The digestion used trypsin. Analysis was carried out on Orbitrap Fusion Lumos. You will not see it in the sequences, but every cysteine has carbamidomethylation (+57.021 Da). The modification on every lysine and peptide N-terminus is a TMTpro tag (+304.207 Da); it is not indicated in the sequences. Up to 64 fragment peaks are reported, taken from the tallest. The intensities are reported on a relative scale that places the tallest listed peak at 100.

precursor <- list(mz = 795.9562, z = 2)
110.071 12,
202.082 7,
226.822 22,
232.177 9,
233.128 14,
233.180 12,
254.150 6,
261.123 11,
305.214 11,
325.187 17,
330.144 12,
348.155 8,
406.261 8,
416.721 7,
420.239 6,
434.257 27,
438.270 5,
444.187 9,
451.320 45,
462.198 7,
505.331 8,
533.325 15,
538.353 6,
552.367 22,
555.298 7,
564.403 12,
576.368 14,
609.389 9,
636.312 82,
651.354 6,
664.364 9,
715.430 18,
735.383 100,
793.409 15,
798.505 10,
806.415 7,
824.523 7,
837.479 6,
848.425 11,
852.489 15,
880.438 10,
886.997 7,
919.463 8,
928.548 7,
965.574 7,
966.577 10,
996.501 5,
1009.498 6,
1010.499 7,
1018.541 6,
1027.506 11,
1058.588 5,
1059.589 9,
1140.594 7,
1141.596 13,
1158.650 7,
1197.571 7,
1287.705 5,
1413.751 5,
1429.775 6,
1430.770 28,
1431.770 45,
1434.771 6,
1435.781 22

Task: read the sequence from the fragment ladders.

The precursor's neutral mass is 1589.898 Da, given m/z 795.9562 and charge 2+.

In the y series, reading runs from the C-terminus and begins at water plus a proton (19.018):
y1 451.320: +432.302 = K(+304.21)
y2 564.403: +113.083 = L/I
y4 798.505: +234.102 = a gap that may be A + Y, or F + S, or H + P (this step gives no order)
y6 1058.588: +260.083 = a gap that may be E + M (this step gives no order)
Gap between the last y ion and the whole peptide (MH+): 532.32 = a gap that may be D + L/I, or E + V, or M + P, after taking off the terminal +304.21 (this step gives no order)

b ions: N-terminus first, starting mass one proton (1.007):
b1 434.257: +433.250 = E with the terminal +304.21
b2 533.325: +99.068 = V
b3 664.364: +131.039 = M
b4 793.409: +129.045 = E
b5 880.438: +87.029 = S
b6 1027.506: +147.068 = F
b7 1140.594: +113.088 = L/I
Step from the final b ion to the whole peptide (MH+ - H2O): 432.30 = K(+304.21)

The matched peptide reads EVMESFIK and has a calculated mass of 1589.898 Da. The ladders do not distinguish L from I.

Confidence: 99%
Peak annotations:
m/z 305.214: tag ion
m/z 406.261: a1
m/z 434.257: b1
m/z 451.320: y1
m/z 505.331: a2
m/z 533.325: b2
m/z 564.403: y2
m/z 664.364: b3
m/z 793.409: b4
m/z 798.505: y4
m/z 880.438: b5
m/z 1009.498: b6-18
m/z 1010.499: b6-18 M+1
m/z 1027.506: b6
m/z 1058.588: y6
m/z 1140.594: b7
Likely interfering peptide: DTDVPYSNIVALNEHAAVLHYTK/4 at m/z 795.43, with y2 552.367, b3 636.312, y3 715.430, b4 735.383, y4 852.489, y5 965.574